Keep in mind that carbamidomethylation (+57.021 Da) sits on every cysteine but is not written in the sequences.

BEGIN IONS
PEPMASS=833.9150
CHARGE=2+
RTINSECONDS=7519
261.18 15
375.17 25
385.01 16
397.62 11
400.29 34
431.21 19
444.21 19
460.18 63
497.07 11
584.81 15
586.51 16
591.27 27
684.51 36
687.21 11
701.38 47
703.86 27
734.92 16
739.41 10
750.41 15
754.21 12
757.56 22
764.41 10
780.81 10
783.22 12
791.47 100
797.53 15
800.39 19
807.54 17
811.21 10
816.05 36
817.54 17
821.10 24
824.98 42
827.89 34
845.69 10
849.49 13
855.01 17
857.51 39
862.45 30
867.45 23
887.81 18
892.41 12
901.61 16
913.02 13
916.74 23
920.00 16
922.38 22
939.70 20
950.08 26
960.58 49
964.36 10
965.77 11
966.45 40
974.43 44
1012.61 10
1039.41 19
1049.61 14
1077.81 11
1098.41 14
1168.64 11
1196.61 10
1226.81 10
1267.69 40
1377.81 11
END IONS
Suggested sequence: SGADIFLYVDGEPAGR
Estimated confidence: high
Modified residues: none; Elemental formula: C74H111N19O25; Mass error: +9.4 ppm; Bond coverage: 5 of 15; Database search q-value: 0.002; Protein: Concanavalin A-like lectin/glucanases domain-containing protein (dnm_052550, A0A975GPV4)
Peak assignments: 400.29 y4 | 444.21 b5 | 591.27 b6 | 701.38 y7 | 800.39 y8 | 824.98 precursor-H2O^2 | 849.49 b8-H2O | 867.45 b8 | 966.45 b9 | 1267.69 b12

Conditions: Biological source: Desulfonema magnum str. Montpellier. Proteolysis: trypsin. Spectra from Bruker Daltonics amaZon series. Expect fragment mass errors of up to 0.5 m/z.